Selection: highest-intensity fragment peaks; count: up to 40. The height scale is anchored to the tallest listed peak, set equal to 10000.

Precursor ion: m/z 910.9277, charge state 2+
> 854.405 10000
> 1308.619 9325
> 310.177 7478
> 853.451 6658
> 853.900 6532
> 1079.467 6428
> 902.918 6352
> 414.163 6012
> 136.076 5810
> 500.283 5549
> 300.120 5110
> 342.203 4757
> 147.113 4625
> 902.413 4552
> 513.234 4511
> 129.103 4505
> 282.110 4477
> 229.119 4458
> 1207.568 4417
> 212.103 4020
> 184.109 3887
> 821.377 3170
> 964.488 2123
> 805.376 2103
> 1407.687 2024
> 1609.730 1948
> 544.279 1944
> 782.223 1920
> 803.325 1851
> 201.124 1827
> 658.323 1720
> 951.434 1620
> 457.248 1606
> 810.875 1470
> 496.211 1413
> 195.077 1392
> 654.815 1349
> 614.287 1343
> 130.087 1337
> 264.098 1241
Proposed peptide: NPSDVTKEEYNSFYK (99%)
Matched intensity: 79%
Cleavages seen: 12 of 14
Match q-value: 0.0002
Organism: Dictyostelium discoideum
Order taken from the database: S3-D4
Peak labels: 129.103 (y1-H2O), 130.087 (y1-NH3), 136.076 (imm(Y)), 147.113 (y1), 184.109 (a2), 195.077 (b2-NH3), 201.124 (VT internal), 212.103 (b2), 282.110 (b3-NH3), 300.120 (PSD internal), 310.177 (y2), 414.163 (b4), 457.248 (y3), 496.211 (b5-NH3), 513.234 (b5), 544.279 (y4), 614.287 (b6), 654.815 (y10++), 658.323 (y5), 805.376 (y13++), 821.377 (y6), 853.900 (y14++), 854.405 (y14++ 13C), 902.413 (p-NH3++), 902.918 (p-NH3++ 13C), 1079.467 (y8), 1207.568 (y9), 1308.619 (y10), 1407.687 (y11), 1609.730 (y13)

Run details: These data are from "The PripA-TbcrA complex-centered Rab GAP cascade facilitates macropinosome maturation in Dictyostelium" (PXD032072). The sample was obtained from Dictyostelium discoideum. Digestion enzyme: trypsin. Peptides were fragmented with HCD and the spectra were recorded on Q Exactive.